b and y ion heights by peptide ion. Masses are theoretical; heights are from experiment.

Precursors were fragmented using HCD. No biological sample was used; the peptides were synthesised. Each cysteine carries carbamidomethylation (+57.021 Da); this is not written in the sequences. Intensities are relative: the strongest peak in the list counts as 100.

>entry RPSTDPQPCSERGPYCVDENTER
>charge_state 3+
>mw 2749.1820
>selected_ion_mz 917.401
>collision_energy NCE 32
175.1190|11 <y1>
519.2521|4 <y4>
557.2678|80 <b5>
641.7720|2 <y10(2+)>
648.2947|18 <y5>
706.3228|6 <b12(2+)>
748.3334|5 <y12(2+)>
763.3217|3 <y6>
782.3792|7 <b7>
856.3707|3 <y14(2+)>
862.3901|2 <y7>
1022.4208|2 <y8>
1051.9546|16 <b18(2+)>
1097.4680|100 <y18(2+)>
1116.4758|3 <b19(2+)>
1255.5372|1 <b11>
1282.5369|2 <y10>
1288.5425|6 <b22(2+)>
1297.5477|7 <y22(2+)>
1339.5583|6 <y11>
$$$$

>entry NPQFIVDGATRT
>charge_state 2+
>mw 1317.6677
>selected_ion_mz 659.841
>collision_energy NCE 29
120.0655|4 <y1>
212.1030|15 <b2>
276.1666|3 <y2>
340.1616|47 <b3>
377.2143|7 <y3>
448.2514|4 <y4>
487.2299|27 <b4>
490.2640|2 <y9(2+)>
505.2729|68 <y5>
554.2933|2 <y10(2+)>
600.3140|23 <b5>
602.8196|55 <y11(2+)>
620.2998|68 <y6>
699.3824|3 <b6>
719.3682|100 <y7>
814.4094|4 <b7>
832.4523|82 <y8>
979.5208|89 <y9>
1107.5793|20 <y10>
$$$$

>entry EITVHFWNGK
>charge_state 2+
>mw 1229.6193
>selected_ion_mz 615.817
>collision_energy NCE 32
147.1128|21 <y1>
204.1343|53 <y2>
243.1339|45 <b2>
318.1772|42 <y3>
326.1661|80 <y5(2+)>
344.1816|35 <b3>
394.6956|100 <y6(2+)>
443.2500|3 <b4>
444.2298|21 <y7(2+)>
494.7536|67 <y8(2+)>
504.2565|66 <y4>
551.2957|18 <y9(2+)>
580.3090|17 <b5>
651.3250|83 <y5>
727.3774|11 <b6>
788.3839|100 <y6>
887.4523|23 <y7>
913.4567|4 <b7>
988.4999|54 <y8>
1027.4996|4 <b8>
1084.5210|5 <b9>
$$$$

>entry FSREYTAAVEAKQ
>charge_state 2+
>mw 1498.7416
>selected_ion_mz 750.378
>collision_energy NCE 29
147.0764|26 <y1>
275.1714|44 <y2>
346.2085|33 <y3>
391.2088|3 <b3>
428.2034|2 <b7(2+)>
463.7220|18 <b8(2+)>
475.2511|16 <y4>
513.2562|12 <b9(2+)>
520.2514|3 <b4>
574.3195|6 <y5>
577.7775|16 <b10(2+)>
613.2960|3 <b11(2+)>
645.3566|4 <y6>
676.8439|2 <y12(2+)>
677.3435|7 <b12(2+)>
683.3148|4 <b5>
716.3937|3 <y7>
784.3624|5 <b6>
817.4414|2 <y8>
855.3995|15 <b7>
926.4366|46 <b8>
1025.5051|55 <b9>
1109.5474|1 <y10>
1154.5476|98 <b10>
1225.5848|100 <b11>
1353.6797|19 <b12>
$$$$

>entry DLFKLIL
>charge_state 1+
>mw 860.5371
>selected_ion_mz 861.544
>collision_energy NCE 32
229.1183|30 <b2>
245.1860|6 <y2>
376.1867|34 <b3>
486.3650|13 <y4>
504.2816|21 <b4>
617.3657|100 <b5>
633.4334|4 <y5>
730.4498|34 <b6>
$$$$

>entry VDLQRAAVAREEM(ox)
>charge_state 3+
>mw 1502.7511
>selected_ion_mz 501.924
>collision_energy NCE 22
166.0532|4 <y1>
215.1026|24 <b2>
306.6768|2 <b5(2+)>
326.1420|2 <y5(2+)>
328.1867|5 <b3>
342.1954|6 <b6(2+)>
375.6762|7 <y6(2+)>
377.7140|15 <b7(2+)>
427.2481|7 <b8(2+)>
462.7667|1 <b9(2+)>
524.7639|6 <y9(2+)>
540.8173|2 <b10(2+)>
580.2396|4 <y4>
588.7932|22 <y10(2+)>
605.3386|2 <b11(2+)>
645.3351|100 <y11(2+)>
651.2767|22 <y5>
669.8599|11 <b12(2+)>
683.3835|2 <b6>
702.8486|94 <y12(2+)>
750.3451|15 <y6>
754.4206|10 <b7>
821.3822|3 <y7>
$$$$

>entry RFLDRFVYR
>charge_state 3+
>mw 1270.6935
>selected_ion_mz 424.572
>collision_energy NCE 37
175.1190|92 <y1>
219.1290|3 <y3(2+)>
304.1768|36 <b2>
338.1823|71 <y2>
344.6981|55 <b5(2+)>
370.7137|90 <y5(2+)>
417.2609|38 <b3>
418.2323|21 <b6(2+)>
428.2272|7 <y6(2+)>
437.2507|76 <y3>
467.7665|21 <b7(2+)>
484.7693|23 <y7(2+)>
532.2878|100 <b4>
558.3035|83 <y8(2+)>
584.3191|79 <y4>
$$$$

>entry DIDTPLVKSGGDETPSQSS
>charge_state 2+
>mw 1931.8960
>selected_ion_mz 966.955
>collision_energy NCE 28
106.0499|2 <y1>
193.0819|2 <y2>
229.1183|12 <b2>
321.1405|11 <y3>
344.1452|17 <b3>
408.1725|4 <y4>
445.1929|26 <b4>
505.2253|100 <y5>
542.2457|4 <b5>
606.2729|9 <y6>
655.3297|8 <b6>
664.3224|1 <b13(2+)>
714.8463|3 <b14(2+)>
744.8625|11 <y15(2+)>
754.3981|18 <b7>
763.3727|2 <b15(2+)>
795.3863|4 <y16(2+)>
852.8998|2 <y17(2+)>
914.4340|4 <b18(2+)>
964.3854|1 <y10>
969.5251|3 <b9>
1026.5466|2 <b10>
1051.4175|3 <y11>
1083.5681|2 <b11>
1179.5125|13 <y12>
1198.5950|4 <b12>
1278.5808|5 <y13>
1327.6376|5 <b13>
1428.6853|17 <b14>
1488.7177|5 <y15>
$$$$

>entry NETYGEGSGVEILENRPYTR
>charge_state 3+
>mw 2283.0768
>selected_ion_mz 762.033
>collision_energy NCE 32
175.1190|6 <y1>
244.0928|37 <b2>
276.1666|1 <y2>
345.1405|12 <b3>
403.7170|3 <y6(2+)>
524.7803|3 <y8(2+)>
536.2827|7 <y4>
581.3224|8 <y9(2+)>
645.8437|4 <y10(2+)>
695.3779|2 <y11(2+)>
723.8886|9 <y12(2+)>
767.4046|10 <y13(2+)>
795.9153|48 <y14(2+)>
806.4268|5 <y6>
860.4366|17 <y15(2+)>
888.9474|100 <y16(2+)>
970.4791|68 <y17(2+)>
1021.0029|56 <y18(2+)>
1161.6375|1 <y9>
$$$$

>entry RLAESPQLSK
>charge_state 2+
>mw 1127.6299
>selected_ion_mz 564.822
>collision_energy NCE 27
147.1128|33 <y1>
234.1448|80 <y2>
270.1924|2 <b2>
327.6821|4 <b6(2+)>
341.2296|2 <b3>
347.2289|29 <y3>
391.7114|25 <b7(2+)>
448.2534|16 <b8(2+)>
470.2722|20 <b4>
475.2875|2 <y4>
491.7694|16 <b9(2+)>
557.3042|50 <b5>
572.3402|13 <y5>
654.3569|2 <b6>
659.3723|15 <y6>
782.4155|100 <b7>
788.4149|2 <y7>
859.4520|3 <y8>
895.4996|76 <b8>
972.5360|6 <y9>
982.5316|42 <b9>
$$$$